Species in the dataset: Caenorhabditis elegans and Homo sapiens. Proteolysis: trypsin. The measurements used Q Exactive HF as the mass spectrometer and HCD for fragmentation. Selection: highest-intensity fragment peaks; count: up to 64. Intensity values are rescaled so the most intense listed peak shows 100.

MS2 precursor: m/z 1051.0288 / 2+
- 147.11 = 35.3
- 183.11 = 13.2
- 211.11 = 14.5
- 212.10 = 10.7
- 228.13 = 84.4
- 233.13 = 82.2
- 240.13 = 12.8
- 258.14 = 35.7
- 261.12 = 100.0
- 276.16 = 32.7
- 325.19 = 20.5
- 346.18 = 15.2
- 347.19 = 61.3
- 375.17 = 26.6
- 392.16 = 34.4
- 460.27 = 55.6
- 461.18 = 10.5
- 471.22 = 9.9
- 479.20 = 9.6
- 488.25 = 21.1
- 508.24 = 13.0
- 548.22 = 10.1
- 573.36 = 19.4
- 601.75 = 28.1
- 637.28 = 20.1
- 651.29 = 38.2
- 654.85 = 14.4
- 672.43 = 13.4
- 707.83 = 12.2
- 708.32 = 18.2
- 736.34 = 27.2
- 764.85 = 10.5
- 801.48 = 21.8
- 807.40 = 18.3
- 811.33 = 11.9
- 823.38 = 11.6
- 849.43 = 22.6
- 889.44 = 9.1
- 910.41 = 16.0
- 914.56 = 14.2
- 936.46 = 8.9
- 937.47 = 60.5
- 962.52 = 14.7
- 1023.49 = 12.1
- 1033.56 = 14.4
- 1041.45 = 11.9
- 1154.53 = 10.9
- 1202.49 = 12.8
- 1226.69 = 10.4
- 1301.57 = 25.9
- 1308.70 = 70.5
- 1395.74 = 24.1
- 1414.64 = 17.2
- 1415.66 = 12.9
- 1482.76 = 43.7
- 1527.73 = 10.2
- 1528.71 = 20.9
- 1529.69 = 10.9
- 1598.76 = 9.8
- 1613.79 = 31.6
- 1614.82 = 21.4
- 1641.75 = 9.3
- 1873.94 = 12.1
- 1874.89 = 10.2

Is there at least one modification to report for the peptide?
Yes. On the peptide: carbamidomethylation on C9.

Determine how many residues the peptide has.
18 residues long.

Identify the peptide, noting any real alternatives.
INPYMSSPC[Carbamidomethyl]HIEVILAEK
Assignment confidence: 0.99
Runners-up: -

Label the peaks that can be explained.
ion	m/z
int PY	261.12
b2+	228.13
int PY-CO	233.13
y11+	1308.70
y3+	347.19
y16++	937.47
y4+	460.27
y13+	1482.76
y2-H2O+	258.14
y1+	147.11
int PYM	392.16
y2+	276.16
y14+	1613.79
int PC[Carbamidomethyl]HIEV	736.34
int NPY	375.17
y12+	1395.74
y7+	801.48
b4+	488.25
b13+	1528.71
b3+	325.19
int PC[Carbamidomethyl]HIE	637.28
y5+	573.36
y14++	807.40
b2-NH3+	211.11
y11++	654.85
y8+	914.56
y6+	672.43
int PC[Carbamidomethyl]HI	508.24
y16+	1873.94
int NP	212.10
b13++	764.85
b4-NH3+	471.22
int PYMS	479.20

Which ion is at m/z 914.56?
The m/z 914.56 peak is y8+, meaning the last 8 residues (IEVILAEK), charge 1+.

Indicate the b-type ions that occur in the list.
b2, b3, b4 and b13.

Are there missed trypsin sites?
No site was missed.